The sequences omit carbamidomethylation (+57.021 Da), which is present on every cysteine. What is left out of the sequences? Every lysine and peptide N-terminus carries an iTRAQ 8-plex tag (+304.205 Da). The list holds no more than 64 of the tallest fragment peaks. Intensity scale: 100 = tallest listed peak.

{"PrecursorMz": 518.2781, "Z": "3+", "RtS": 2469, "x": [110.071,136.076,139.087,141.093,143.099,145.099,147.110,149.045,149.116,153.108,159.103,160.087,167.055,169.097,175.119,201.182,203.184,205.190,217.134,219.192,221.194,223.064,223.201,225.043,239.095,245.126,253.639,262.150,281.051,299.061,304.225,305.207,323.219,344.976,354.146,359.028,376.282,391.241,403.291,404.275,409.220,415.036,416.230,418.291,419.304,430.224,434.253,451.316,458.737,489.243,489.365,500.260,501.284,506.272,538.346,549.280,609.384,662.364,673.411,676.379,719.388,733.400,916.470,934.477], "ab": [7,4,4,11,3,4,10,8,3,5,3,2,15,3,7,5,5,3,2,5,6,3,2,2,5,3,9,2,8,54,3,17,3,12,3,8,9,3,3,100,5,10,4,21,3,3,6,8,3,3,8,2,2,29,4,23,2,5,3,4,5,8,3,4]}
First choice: EDLGTGGLPFSR
Conf.: 99%
Calculated mass: 1551.8200 Da
Precursor error: -4.8 ppm
Backbone bonds with an ion: 11 of 11
Protein: Putative trimeric intracellular cation channel type A (C7M84_015734, A0A3R7LWC0)
Position in protein: 36-47
Residues whose order the peaks leave open: none
Fragment ions: y1 at 175.119; y2 at 262.150; y3 at 409.220; y4 at 506.272; y4 2+ at 253.639; y6 at 676.379; y7 at 733.400; b1 at 434.253; b2 at 549.280; b3 at 662.364; b4 at 719.388; b7 at 934.477; y2-NH3 at 245.126; y4-NH3 at 489.243; b7-H2O at 916.470

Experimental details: The sample is from Penaeus vannamei. Recorded for this sample: material: hepatopancreas; treatment: white spot syndrome virus infection; time: 12 h post infection. Enzyme: trypsin. The instrument was Q Exactive HF.